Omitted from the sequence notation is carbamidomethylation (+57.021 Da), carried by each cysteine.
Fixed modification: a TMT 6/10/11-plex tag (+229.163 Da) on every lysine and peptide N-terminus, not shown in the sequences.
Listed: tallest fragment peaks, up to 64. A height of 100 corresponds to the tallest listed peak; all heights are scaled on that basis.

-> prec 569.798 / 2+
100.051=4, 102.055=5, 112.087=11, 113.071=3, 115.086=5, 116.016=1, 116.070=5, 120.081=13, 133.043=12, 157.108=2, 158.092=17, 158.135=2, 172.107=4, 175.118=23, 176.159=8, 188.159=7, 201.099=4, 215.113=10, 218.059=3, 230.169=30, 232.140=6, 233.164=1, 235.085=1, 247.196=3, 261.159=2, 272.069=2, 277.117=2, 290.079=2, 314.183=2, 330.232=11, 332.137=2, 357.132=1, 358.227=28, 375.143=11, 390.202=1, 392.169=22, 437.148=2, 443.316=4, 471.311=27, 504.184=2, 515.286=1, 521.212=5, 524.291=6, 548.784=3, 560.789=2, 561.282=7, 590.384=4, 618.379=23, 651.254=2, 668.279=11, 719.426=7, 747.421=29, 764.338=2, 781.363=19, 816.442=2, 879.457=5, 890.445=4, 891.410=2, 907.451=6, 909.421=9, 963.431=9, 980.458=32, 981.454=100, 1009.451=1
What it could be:
1) QLFECGR (prob. 99%)
Mods: only the fixed ones | Formula: C46[13C]4H80N13[15N]O14S | Explained intensity: 63% | Taxon: Nematostella vectensis | Precursor neutral mass: 1137.581 Da
Ions assigned: 175.118 (y1 +R) | 232.140 (y2 +G) | 392.169 (y3 +C) | 521.212 (y4 +E) | 668.279 (y5 +F) | 781.363 (y6 +L) | 358.227 (b1 +Q) | 471.311 (b2 +L) | 618.379 (b3 +F) | 747.421 (b4 +E) | 907.451 (b5 +C) | 157.108 (y1-H2O) | 158.092 (y1-NH3) | 215.113 (y2-NH3) | 375.143 (y3-NH3) | 504.184 (y4-NH3) | 651.254 (y5-NH3) | 764.338 (y6-NH3) | 330.232 (a1) | 443.316 (a2) | 590.384 (a3) | 719.426 (a4) | 879.457 (a5) | 560.789 (precursor-H2O^2) | 561.282 (precursor-NH3^2) | 218.059 (internal-CG) | 233.164 (internal-LF-CO) | 261.159 (internal-LF) | 272.069 (internal-EC-H2O) | 277.117 (internal-FE) | 290.079 (internal-EC) | 390.202 (internal-LFE) | 437.148 (internal-FEC) | 102.055 (imm E) | 112.087 (imm R-NH3) | 120.081 (imm F) | 133.043 (imm C(cam)) | 230.169 (cleaved tag)

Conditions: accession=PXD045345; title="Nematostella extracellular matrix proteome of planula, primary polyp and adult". The biological source of the sample is Nematostella vectensis. Experimental condition: material: decellularized mesoglea (extracellular matrix). Protease used: trypsin. The measurements were made on Q Exactive.